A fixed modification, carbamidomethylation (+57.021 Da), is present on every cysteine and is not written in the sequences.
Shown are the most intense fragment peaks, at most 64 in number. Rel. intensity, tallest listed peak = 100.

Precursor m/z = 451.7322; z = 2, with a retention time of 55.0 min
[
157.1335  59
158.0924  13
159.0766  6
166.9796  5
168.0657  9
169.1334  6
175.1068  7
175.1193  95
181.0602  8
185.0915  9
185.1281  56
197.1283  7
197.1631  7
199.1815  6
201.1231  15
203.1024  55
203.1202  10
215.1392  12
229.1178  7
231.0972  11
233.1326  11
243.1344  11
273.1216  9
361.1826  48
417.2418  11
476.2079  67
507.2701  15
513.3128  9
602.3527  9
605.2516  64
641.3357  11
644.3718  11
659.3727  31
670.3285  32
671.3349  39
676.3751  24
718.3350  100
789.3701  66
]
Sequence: LALEDADR (99%)
Modifications: none
Monoisotopic mass: 901.4505 Da
Precursor error: -0.7 ppm
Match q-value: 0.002
Source protein: Chromosome partition protein Smc (smc, Q9I3I6)
Location: 871-878
Taxon: Pseudomonas aeruginosa
Annotated peaks:
157.1335 a2
158.0924 y1-NH3
175.1193 y1
185.1281 b2
215.1392 internal LE-CO
243.1344 internal LE
273.1216 y2-NH3
361.1826 y3
476.2079 y4
605.2516 y5
718.3350 y6
789.3701 y7

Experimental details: The sample was taken from Pseudomonas aeruginosa PAO1. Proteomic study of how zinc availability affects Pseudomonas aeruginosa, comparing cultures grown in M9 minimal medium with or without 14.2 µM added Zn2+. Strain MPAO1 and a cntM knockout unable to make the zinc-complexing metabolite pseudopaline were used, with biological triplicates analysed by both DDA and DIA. Sample conditions: material: cells; medium: M9 minimal medium; time: 16 h (mid-log phase). Proteins were cut into peptides with trypsin. Spectrometer: Q Exactive.